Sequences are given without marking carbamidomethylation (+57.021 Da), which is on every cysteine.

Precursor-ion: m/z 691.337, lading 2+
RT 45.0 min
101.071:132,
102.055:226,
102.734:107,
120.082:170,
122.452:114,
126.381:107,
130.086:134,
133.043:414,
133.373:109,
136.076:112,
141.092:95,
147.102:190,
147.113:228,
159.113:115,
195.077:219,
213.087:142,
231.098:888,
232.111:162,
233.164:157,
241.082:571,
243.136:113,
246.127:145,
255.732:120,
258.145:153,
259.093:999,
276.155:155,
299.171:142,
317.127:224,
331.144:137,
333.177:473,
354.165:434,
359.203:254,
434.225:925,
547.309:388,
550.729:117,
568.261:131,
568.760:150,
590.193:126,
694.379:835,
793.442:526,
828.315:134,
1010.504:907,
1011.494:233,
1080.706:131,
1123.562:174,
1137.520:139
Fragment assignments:
  147.113 y1 +K
  276.155 y2 +E
  333.177 y3 +G
  434.225 y4 +T
  547.309 y5 +L
  694.379 y6 +F
  793.442 y7 +V
  1010.504 y9 +GC
  259.093 b2 +EE
  130.086 y1-NH3
  258.145 y2-H2O
  241.082 b2-H2O
  354.165 b3-H2O
  102.055 a1
  231.098 a2
  243.136 int. EL
  317.127 int. GCV
  331.144 int. LGC
  120.082 imm F
  133.043 imm C(cam)
Ranked matches:
1) EELGCVFLTGEK [99%]
Mods: only the fixed ones

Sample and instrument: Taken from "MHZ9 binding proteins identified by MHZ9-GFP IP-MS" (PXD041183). Organism: Oryza sativa. Recorded for this sample: material: etiolated seedlings; treatment: ethylene; dose: 10 μL/L; time: 8 h ethylene, 2-day-old seedlings; extract: GFP-Trap immunoprecipitation. Protease for the digest: trypsin. MS used: Q Exactive.